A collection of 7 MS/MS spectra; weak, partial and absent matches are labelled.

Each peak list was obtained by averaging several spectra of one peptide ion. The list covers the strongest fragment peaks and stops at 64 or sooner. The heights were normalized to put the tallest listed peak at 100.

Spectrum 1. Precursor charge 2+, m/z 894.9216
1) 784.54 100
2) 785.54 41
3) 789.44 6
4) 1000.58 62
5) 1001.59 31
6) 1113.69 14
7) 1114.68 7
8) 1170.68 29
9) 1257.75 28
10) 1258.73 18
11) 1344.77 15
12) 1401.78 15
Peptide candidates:
1. DASNGSSGLSEPLIGNDR, probability 90%
Chemical formula: C71H117N23O31
Theoretical neutral mass: 1787.8286 Da
Order not shown by the fragments: D1-N4, S10-E11, P12-R18
Peak identities: y7 at 784.54 | y9 at 1000.58 | y10 at 1113.69 | y11 at 1170.68 | y12 at 1257.75 | y13 at 1344.77 | y14 at 1401.78 | b9 at 789.44 | y7 isotope at 785.54 | y9 isotope at 1001.59 | y10 isotope at 1114.68 | y12 isotope at 1258.73

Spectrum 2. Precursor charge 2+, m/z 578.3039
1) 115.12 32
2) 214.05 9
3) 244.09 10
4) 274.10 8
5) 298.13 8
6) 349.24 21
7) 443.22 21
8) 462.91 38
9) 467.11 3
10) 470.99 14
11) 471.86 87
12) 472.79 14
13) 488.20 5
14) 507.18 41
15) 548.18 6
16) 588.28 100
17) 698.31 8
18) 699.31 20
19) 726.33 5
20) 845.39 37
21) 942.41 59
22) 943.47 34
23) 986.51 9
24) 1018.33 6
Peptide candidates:
1. AAAPEQPAATTK, probability 90%
Chemical formula: C49H82N14O18
Theoretical neutral mass: 1154.5932 Da
Order not shown by the fragments: E5-Q6, P7-A9, T10-K12
Peak identities: y3 at 349.24 | y6 at 588.28 | y8 at 845.39 | y9 at 942.41 | y9++ at 471.86 | y10++ at 507.18 | b3 at 214.05 | y7-H2O at 698.31 | y7-NH3 at 699.31 | y9-H2O++ at 462.91 | a2 at 115.12 | y9 isotope at 943.47

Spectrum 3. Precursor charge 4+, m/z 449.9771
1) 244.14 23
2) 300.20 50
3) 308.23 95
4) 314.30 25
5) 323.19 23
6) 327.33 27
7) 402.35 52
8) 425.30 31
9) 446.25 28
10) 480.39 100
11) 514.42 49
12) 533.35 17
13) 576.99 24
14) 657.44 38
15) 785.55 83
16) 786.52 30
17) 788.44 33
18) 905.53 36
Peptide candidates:
1. AHVHSLTFTWHDAFK, probability 90%
Chemical formula: C85H117N23O21
Theoretical neutral mass: 1795.8794 Da
Order not shown by the fragments: A1-V3, H4-L6, T7-T9, W10-H11, D12-K15
Peak identities: y4 at 480.39 | y6++ at 402.35 | y9++ at 576.99 | b3 at 308.23 | b6++ at 323.19 | b6-H2O++ at 314.30

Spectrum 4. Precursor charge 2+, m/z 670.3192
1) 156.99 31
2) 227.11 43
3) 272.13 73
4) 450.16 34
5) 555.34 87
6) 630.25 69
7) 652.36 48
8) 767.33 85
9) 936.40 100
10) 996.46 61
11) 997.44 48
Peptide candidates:
1. DDIMVHGPDNVK, probability 60%
2. other, probability 40%
Peak identities: y9 at 996.46 | y10++ at 555.34 | y9 isotope at 997.44

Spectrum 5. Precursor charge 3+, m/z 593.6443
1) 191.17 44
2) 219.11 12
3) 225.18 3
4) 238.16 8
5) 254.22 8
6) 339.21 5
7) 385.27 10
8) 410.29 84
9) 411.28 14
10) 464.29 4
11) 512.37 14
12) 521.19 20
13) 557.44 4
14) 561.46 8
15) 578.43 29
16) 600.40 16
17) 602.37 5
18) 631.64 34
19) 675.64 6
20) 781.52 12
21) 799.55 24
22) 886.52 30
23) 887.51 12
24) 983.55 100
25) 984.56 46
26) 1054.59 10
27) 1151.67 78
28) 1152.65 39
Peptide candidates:
1. AFPLAQPAPSAESLSHR, probability 99%
Chemical formula: C79H123N23O24
Theoretical neutral mass: 1777.9111 Da
Order not shown by the fragments: A1-F2, P3-Q6, A11-S13, L14-R17
Peak identities: y4 at 512.37 | y7 at 799.55 | y8 at 886.52 | y9 at 983.55 | y10 at 1054.59 | y11 at 1151.67 | y15+++ at 521.19 | b2 at 219.11 | a2 at 191.17 | a6 at 600.40 | y8 isotope at 887.51 | y9 isotope at 984.56 | y11 isotope at 1152.65

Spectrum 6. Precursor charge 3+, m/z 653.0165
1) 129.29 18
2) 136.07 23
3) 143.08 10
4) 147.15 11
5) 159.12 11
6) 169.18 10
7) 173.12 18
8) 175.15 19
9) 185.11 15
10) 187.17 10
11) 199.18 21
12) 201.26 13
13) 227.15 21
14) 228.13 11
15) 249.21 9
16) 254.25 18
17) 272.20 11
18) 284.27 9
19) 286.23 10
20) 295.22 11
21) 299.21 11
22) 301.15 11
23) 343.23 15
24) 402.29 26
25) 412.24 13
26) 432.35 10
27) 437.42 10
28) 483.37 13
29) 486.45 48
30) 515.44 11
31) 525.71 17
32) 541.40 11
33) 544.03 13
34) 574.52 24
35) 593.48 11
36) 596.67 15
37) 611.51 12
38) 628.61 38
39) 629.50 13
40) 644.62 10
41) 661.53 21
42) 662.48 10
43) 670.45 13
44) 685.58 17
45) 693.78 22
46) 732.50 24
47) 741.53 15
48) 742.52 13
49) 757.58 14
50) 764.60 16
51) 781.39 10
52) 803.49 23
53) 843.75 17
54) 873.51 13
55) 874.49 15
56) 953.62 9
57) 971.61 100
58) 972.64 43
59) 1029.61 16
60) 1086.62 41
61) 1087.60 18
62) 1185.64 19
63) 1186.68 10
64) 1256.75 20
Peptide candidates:
1. ATVSASALAVDPAAAGSDVKR, probability 99%
Chemical formula: C82H141N25O30
Theoretical neutral mass: 1956.0276 Da
Order not shown by the fragments: A1-T2, S4-A5, S6-A7, G16-D18, V19-K20
Peak identities: y1 at 175.15 | y3 at 402.29 | y6 at 661.53 | y7 at 732.50 | y8 at 803.49 | y9 at 874.49 | y10 at 971.61 | y10++ at 486.45 | y11 at 1086.62 | y11++ at 544.03 | y12 at 1185.64 | y12++ at 593.48 | y13 at 1256.75 | y13++ at 628.61 | y14++ at 685.58 | y16++ at 764.60 | y18++ at 843.75 | b2 at 173.12 | b3 at 272.20 | y2-NH3 at 286.23 | y10-H2O at 953.62 | b3-H2O at 254.25 | b5-H2O at 412.24 | y6 isotope at 662.48 | y10 isotope at 972.64 | y11 isotope at 1087.60 | y12 isotope at 1186.68

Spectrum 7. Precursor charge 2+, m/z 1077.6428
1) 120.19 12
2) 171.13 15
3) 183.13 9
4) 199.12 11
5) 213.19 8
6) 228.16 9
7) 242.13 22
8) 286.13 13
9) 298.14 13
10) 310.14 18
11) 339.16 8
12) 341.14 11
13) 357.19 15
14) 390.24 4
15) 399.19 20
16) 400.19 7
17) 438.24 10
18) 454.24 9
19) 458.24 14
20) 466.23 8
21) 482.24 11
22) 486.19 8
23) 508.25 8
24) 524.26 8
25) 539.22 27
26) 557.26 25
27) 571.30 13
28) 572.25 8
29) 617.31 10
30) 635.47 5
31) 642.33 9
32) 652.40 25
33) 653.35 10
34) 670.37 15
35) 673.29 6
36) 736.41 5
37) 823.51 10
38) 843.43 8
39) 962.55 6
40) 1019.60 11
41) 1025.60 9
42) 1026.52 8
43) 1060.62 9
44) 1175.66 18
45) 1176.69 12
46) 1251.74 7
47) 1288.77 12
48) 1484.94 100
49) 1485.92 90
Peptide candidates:
1. ALGIDTVPVLVGPVSYLLLSK, probability 98%
Chemical formula: C102H172N22O28
Theoretical neutral mass: 2153.2711 Da
Order not shown by the fragments: A1-G3, I4-D5, P8-V9, V11-G12, P13-V14, Y16-K21
Peak identities: y6 at 736.41 | y7 at 823.51 | y9 at 1019.60 | y11 at 1175.66 | y12 at 1288.77 | y14 at 1484.94 | y16++ at 843.43 | b3 at 242.13 | b6 at 571.30 | b7 at 670.37 | b7-H2O at 652.40 | b10-NH3 at 962.55 | b11-H2O at 1060.62 | a7 at 642.33 | b7-H2O isotope at 653.35 | y11 isotope at 1176.69 | y14 isotope at 1485.92

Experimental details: The sample derives from Zea mays. Fragmentation | HCD. Low-resolution MS/MS; allow 0.5 m/z on fragment masses.